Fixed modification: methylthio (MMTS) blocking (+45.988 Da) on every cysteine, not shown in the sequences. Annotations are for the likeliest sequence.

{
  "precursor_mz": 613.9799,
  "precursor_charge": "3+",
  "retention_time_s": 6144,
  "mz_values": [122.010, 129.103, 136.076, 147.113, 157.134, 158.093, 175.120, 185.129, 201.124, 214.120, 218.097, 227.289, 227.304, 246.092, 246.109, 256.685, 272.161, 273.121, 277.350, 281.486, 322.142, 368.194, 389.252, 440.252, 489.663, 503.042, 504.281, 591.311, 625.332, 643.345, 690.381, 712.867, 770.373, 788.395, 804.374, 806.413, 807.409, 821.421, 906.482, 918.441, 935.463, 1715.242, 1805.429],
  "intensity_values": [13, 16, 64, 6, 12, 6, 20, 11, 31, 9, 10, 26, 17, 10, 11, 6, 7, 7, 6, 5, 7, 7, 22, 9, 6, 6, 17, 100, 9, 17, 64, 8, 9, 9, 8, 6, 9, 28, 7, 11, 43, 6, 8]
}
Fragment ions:
- imm(Y), 136.076
- a2, 157.134
- y1-NH3, 158.093
- y1, 175.120
- b2, 185.129
- int. NV, 214.120
- int. NM-CO, 218.097
- int. NM, 246.092
- b3, 272.161
- int. ASN, 273.121
- int. SAY, 322.142
- b4-H2O, 368.194
- y3, 389.252
- y4, 504.281
- y5, 591.311
- b7-H2O, 625.332
- b7, 643.345
- y6, 690.381
- b8-H2O, 788.395
- b8, 806.413
- y7, 821.421
- y8-NH3, 918.441
- y8, 935.463
Peptide candidates:
- IASNVSAYVNMVSDTLR, 99%
Elemental formula: C78H130N22O27S; Calculated mass: 1838.9196 Da; Error: -1.0 ppm; Share of listed intensity explained: 70%; Cleavages seen: 11 of 16; Order not fixed by the main ion series: I1-A2, N4-A7, T15-L16

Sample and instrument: The sample analysed here came from Arabidopsis thaliana. Sample details: strain: Col-0; material: seedlings, 7-day-old; extract: streptavidin pull-down of biotinylated proteins, on-bead trypsin digest. Proteolytic enzyme: trypsin. Mass spectrometer: Orbitrap Exploris 480. Fragmentation method: HCD.